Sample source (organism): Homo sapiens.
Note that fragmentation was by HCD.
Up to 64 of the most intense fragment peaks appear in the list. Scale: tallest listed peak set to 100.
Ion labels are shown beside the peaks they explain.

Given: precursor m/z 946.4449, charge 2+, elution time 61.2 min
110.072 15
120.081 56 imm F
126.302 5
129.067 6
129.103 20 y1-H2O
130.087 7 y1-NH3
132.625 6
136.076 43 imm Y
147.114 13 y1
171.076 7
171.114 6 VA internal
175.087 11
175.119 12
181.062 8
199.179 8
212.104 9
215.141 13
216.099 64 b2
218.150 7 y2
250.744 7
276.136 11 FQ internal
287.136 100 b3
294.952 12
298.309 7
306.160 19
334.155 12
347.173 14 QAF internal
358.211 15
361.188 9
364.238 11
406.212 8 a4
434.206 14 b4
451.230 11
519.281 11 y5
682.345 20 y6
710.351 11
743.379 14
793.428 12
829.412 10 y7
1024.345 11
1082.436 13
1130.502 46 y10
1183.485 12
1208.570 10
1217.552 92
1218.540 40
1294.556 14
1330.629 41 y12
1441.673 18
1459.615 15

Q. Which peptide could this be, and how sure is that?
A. SQAFQLSGDEFYSDVAK
Probability: 99%
Alternative assignments: none

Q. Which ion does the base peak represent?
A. The signal at m/z 287.136 is annotated b3: the first 3 residues (SQA), charge 1+.